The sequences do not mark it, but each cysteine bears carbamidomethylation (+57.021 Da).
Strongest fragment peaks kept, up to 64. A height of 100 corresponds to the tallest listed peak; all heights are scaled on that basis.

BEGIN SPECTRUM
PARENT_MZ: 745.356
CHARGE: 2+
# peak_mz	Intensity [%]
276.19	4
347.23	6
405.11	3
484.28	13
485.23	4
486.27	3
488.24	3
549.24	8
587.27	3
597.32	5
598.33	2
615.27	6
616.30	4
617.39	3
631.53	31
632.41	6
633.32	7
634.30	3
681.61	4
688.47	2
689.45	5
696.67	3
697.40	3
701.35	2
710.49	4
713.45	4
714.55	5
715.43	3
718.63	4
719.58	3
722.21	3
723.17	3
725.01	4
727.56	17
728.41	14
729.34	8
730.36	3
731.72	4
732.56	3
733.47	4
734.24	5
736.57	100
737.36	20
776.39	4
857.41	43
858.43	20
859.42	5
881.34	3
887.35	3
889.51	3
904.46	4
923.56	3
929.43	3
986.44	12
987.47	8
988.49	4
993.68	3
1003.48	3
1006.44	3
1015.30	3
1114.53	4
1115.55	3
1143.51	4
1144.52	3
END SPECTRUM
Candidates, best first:
1. EVFQEPYLHGDR: 0.99
Modifications: none
Elemental formula: C67H96N18O21
Monoisotopic mass: 1488.6997 Da
Share of listed intensity explained: 57%
Precursor neutral mass: 1488.697 Da
Fragment matches: 347.23 is y3 | 484.28 is y4 | 485.23 is y4 M+1 | 597.32 is y5 | 598.33 is y5 M+1 | 615.27 is b5-18 | 631.53 is y10^2+ | 633.32 is b5 | 634.30 is b5 M+1 | 730.36 is b6 | 736.57 is precursor-18^2+ | 857.41 is y7 | 858.43 is y7 M+1 | 986.44 is y8 | 987.47 is y8 M+1 | 1006.44 is b8 | 1114.53 is y9 | 1143.51 is b9 | 1144.52 is b9 M+1

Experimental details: Material from Magallana gigas was analysed. Proteins were digested with trypsin. Fragment masses are of low resolution, good to about 0.5 m/z.